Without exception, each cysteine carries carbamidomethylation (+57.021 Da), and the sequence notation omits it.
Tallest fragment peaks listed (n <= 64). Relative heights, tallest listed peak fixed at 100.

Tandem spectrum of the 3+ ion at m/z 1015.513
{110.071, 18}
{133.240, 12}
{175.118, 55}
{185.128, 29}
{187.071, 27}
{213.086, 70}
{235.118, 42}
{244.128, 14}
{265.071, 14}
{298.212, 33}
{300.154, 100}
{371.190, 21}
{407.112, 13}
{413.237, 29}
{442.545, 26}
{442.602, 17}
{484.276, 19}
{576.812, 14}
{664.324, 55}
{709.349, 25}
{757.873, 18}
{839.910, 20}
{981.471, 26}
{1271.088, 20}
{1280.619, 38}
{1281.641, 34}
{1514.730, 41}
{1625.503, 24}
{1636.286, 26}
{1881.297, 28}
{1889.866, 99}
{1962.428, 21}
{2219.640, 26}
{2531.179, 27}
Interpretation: DAIIAMTAAILAPDYPHSTIVTDSVTSDR (90%)
Modifications: none
Chemical formula: C132H214N34O46S
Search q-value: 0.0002
Protein: Phosphomannomutase/phosphoglucomutase (HMPREF9195_00748, A0AA87TFE5)
Protein positions: 315-343
Precursor neutral mass: 3043.517 Da
Peak annotations: {"175.118": "y1+", "664.324": "y6+", "1280.619": "y12+", "709.349": "y13++", "1514.730": "y14+", "757.873": "y14++", "1889.866": "y17+", "187.071": "b2+", "300.154": "b3+", "413.237": "b4+", "484.276": "b5+", "185.128": "AI internal", "213.086": "PD internal", "235.118": "PH internal", "244.128": "TAA internal", "298.212": "AII internal", "110.071": "immonium H"}

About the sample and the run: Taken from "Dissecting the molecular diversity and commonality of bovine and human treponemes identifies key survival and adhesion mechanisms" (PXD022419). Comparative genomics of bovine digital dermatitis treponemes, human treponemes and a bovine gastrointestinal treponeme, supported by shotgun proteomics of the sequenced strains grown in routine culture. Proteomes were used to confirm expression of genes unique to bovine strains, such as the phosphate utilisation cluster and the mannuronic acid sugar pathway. Digest: trypsin. Spectrometer: Q Exactive.